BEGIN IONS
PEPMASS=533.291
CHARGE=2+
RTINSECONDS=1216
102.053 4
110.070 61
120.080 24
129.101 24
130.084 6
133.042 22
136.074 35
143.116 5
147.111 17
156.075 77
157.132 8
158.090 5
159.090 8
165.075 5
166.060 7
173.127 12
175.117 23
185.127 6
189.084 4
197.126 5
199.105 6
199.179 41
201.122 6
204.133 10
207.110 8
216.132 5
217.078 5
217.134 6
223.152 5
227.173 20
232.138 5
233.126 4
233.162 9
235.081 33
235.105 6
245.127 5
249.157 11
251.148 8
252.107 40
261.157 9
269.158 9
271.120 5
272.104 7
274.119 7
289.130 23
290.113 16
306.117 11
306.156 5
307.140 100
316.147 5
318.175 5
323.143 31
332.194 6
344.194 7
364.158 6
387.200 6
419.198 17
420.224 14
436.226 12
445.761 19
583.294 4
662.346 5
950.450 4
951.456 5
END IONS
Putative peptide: NHALFLTIH (confidence 0.99)
Molecular formula: C50H76N14O12
Intensity explained: 36%
Cleavages seen: 6 of 8
Source protein: Dye-decolorizing peroxidase YfeX (CSKR_106515, A0A419PJB7)
Location: 197-205
Specificity: one end was not made by the enzyme
Peak assignments: y1 at 156.075; imm(H) at 110.070; b2 at 252.107; b2-NH3 at 235.081; b3 at 323.143; imm(F) at 120.080; b4-NH3 at 419.198; b4 at 436.226; b3-NH3 at 306.117; y2 at 269.158; y2-H2O at 251.148; int. ALF at 332.194; b5 at 583.294

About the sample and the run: The study's record names Rattus norvegicus and Clonorchis sinensis. Proteome characterisation of adult Clonorchis sinensis liver flukes, a carcinogenic parasite, to find excretory-secretory products, tegument proteins and outer surface proteins. Three fractions were each analysed once: 6-h culture supernatant, sequentially extracted tegument, and surface-biotinylated proteins purified by streptavidin. Sample details: time: adult stage. For digestion, trypsin was used. Recorded on LTQ Orbitrap Elite.